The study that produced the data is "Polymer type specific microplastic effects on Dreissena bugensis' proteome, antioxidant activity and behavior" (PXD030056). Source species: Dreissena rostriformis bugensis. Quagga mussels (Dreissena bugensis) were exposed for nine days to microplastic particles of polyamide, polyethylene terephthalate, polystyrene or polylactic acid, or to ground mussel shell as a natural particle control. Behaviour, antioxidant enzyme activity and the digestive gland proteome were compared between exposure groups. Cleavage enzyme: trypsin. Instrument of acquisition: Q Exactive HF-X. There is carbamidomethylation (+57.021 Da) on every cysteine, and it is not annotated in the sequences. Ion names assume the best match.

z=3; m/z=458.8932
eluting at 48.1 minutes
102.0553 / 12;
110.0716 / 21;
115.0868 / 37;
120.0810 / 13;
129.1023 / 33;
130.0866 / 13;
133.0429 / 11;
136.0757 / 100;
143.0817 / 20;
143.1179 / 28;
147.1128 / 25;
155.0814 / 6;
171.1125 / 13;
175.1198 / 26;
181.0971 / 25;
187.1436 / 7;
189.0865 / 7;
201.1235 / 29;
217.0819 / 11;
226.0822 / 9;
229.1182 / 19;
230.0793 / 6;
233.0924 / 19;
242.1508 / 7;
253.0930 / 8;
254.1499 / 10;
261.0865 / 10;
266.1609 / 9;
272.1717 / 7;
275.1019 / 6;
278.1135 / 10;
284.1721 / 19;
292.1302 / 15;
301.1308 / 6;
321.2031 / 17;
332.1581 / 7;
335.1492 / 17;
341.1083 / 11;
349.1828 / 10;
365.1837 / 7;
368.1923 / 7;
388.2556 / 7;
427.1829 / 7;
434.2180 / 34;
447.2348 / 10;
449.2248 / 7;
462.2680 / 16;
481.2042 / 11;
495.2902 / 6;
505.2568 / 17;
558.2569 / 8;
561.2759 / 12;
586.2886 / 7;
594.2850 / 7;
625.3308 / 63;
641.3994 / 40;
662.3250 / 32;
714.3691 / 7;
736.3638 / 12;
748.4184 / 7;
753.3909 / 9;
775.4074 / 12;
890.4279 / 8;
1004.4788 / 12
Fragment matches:
147.1128 → y1 +K
284.1721 → y2 +H
447.2348 → y3 +Y
561.2759 → y4 +N
662.3250 → y5 +T
775.4074 → y6 +L
890.4279 → y7 +D
1004.4788 → y8 +N
143.0817 → b2 +AA
242.1508 → b3 +V
129.1023 → y1-H2O
130.0866 → y1-NH3
266.1609 → y2-H2O
558.2569 → y9-H2O^2+
115.0868 → a2
102.0553 → Imm-E
110.0716 → Imm-H
136.0757 → Imm-Y
Best match: AAVENDLTNYHK (0.99)
PTMs: none; Molecular formula: C59H91N17O21; Explained intensity: 38%; Bonds covered: 10 of 11; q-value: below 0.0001; Protein match: F-actin-capping protein subunit alpha (DPMN_121042, A0A9D4GM09); Location: 119-130; Neutral mass: 1373.658 Da; Order taken from the database: none